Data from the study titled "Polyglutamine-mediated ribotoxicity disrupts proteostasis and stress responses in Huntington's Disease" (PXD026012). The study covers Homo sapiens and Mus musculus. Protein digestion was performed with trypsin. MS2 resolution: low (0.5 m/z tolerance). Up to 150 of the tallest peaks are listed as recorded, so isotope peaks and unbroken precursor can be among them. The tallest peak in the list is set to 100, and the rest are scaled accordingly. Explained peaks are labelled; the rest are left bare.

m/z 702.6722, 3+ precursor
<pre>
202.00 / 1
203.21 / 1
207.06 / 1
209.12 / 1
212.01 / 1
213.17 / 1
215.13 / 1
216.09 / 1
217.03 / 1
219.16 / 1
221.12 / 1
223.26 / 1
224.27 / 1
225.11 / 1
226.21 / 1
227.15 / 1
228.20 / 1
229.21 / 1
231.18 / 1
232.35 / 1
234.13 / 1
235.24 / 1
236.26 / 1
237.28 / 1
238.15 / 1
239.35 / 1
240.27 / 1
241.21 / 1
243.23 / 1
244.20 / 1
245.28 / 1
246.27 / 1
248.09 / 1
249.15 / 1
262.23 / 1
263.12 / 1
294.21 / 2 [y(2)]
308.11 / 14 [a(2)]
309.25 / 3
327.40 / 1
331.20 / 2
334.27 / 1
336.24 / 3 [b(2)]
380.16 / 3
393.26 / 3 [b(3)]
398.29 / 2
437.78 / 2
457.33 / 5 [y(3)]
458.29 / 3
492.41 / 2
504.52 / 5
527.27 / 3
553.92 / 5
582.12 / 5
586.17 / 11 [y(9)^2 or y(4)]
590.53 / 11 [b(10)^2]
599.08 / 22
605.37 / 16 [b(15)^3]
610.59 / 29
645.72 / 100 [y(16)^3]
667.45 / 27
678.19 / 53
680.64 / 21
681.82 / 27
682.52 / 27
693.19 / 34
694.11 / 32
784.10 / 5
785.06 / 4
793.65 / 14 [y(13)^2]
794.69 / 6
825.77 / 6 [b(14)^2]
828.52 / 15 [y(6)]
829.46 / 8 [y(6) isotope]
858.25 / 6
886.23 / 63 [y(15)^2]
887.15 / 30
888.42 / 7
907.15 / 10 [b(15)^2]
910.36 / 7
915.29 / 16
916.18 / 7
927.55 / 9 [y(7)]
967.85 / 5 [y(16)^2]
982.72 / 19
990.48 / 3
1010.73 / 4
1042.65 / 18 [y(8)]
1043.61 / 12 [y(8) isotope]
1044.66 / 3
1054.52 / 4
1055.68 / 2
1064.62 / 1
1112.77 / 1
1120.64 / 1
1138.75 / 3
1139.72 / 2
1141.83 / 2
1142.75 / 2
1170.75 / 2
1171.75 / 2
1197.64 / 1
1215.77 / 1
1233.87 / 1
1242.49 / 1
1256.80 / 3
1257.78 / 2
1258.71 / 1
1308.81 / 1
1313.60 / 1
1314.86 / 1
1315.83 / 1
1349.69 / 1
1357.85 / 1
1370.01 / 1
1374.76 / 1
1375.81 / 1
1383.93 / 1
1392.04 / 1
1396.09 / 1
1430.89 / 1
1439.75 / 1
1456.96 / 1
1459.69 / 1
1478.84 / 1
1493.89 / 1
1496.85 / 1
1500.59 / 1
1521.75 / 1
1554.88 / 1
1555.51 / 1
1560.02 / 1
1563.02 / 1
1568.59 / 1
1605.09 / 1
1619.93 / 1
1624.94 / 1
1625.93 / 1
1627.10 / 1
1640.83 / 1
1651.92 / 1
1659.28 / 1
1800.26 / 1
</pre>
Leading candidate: (cam)-DYGKESQAKDVIEEYFK (75%); D(cam)YGKESQAKDVIEEYFK (15%)
Precursor neutral mass: 2104.995 Da